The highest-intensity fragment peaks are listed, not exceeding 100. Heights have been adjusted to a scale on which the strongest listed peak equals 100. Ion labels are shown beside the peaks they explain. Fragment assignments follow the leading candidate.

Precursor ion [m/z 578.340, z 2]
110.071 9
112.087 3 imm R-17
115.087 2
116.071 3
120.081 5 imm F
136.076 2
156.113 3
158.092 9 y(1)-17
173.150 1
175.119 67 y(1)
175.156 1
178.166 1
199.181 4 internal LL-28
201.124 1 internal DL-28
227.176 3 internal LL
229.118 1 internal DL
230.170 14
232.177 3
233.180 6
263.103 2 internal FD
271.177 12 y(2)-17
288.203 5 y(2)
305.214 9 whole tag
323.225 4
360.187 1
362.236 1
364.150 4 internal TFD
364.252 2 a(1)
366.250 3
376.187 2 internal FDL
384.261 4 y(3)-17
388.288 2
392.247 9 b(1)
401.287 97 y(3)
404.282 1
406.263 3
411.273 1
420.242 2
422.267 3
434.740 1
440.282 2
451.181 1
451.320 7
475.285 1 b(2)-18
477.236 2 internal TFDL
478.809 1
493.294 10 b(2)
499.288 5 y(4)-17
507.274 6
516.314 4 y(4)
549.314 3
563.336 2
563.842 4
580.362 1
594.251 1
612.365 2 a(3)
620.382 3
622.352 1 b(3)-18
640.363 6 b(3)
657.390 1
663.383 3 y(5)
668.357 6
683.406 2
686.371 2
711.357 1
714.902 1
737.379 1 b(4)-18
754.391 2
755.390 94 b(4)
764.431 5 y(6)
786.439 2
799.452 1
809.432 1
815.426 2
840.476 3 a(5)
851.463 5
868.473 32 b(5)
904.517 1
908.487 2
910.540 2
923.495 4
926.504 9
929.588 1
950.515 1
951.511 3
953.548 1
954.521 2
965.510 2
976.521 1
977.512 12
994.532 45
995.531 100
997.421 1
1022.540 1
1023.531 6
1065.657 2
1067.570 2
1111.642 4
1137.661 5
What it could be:
1. [TMTpro]-STFDLLR	99%
Mods: a TMTpro tag on the N-terminus | Calculated mass: 1154.6620 Da | Cleavages seen: 6 of 6 | Organism: Mus musculus | Order taken from the database: none

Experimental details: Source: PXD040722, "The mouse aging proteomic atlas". Source species: Mus musculus. Sample conditions: strain: C57BL/6J; genotype: wild type; mixed in run: ages 6, 15, 24 and 30 months. Protease for the digest: trypsin. The measurements were made on Orbitrap Fusion Lumos.